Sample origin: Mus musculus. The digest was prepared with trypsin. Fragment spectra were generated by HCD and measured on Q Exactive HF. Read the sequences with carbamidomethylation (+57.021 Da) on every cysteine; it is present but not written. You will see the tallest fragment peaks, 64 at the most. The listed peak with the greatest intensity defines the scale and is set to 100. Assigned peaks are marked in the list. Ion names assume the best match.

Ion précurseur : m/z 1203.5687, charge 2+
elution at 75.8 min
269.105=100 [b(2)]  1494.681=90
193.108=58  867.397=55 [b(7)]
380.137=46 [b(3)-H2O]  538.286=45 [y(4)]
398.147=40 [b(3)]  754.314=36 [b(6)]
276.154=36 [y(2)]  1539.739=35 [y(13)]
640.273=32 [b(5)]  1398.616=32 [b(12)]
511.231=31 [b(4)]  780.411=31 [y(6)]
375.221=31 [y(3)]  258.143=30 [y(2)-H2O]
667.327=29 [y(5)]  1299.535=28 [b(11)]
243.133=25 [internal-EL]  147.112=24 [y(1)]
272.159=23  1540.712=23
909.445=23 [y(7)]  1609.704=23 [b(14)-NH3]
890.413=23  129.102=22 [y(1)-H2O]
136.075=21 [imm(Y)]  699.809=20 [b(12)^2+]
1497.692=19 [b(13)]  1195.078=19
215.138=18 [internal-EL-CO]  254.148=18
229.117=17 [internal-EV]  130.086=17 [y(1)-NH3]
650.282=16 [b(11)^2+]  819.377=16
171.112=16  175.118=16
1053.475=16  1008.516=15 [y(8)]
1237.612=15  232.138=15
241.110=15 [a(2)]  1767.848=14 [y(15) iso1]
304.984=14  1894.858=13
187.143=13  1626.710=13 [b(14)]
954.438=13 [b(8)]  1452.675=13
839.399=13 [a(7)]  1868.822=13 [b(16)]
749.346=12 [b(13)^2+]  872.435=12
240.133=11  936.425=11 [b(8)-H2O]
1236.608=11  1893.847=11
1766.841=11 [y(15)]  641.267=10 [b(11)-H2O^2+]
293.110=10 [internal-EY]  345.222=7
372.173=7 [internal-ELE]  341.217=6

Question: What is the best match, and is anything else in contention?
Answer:
* HMELENISSEEVVELEYVEK | 0.99

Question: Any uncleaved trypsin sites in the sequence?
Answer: Missed cleavages: none.

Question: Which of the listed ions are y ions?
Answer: y1, y2, y3, y4, y5, y6, y7, y8, y13 and y15.

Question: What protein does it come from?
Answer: Ribosome biogenesis protein WDR12 (Wdr12, Q9JJA4), residues 69 to 88.

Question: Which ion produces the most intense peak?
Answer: You are looking at b(2) at m/z 269.105, which corresponds to the first 2 residues (HM), charge 1+.